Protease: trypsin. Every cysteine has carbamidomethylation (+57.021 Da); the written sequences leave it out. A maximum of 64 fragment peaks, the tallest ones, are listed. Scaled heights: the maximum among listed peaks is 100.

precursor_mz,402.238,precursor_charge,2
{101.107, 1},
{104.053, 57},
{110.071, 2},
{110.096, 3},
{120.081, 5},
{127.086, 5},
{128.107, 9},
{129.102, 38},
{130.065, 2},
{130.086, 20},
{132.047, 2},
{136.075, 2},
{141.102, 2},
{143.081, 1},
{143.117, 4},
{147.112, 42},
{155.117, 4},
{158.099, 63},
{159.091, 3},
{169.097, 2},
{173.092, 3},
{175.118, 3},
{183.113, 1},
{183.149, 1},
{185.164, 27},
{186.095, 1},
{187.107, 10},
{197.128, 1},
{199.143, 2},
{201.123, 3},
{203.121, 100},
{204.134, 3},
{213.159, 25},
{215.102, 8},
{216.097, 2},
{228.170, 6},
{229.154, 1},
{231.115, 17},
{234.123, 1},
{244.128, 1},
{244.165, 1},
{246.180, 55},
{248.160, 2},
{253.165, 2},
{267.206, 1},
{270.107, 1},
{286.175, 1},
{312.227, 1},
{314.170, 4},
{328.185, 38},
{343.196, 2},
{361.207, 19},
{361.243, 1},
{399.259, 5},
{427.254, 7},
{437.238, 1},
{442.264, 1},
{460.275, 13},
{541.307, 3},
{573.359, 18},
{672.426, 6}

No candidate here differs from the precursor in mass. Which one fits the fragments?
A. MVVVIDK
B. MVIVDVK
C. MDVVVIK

Pick B, MVIVDVK.

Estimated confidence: 99%
Peak annotations: immonium K at 101.107, immonium M at 104.053, y1-H2O at 129.102, y1-NH3 at 130.086, y1 at 147.112, internal VI-CO at 185.164, internal VD-CO at 187.107, a2 at 203.121, internal VI at 213.159, internal VD at 215.102, y2-H2O at 228.170, y2-NH3 at 229.154, b2 at 231.115, y2 at 246.180, internal VIV at 312.227, internal VDV at 314.170, internal IVD at 328.185, y3-H2O at 343.196, y3 at 361.207, internal VIVD at 427.254, y4-H2O at 442.264, y4 at 460.275, y5 at 573.359, y6 at 672.426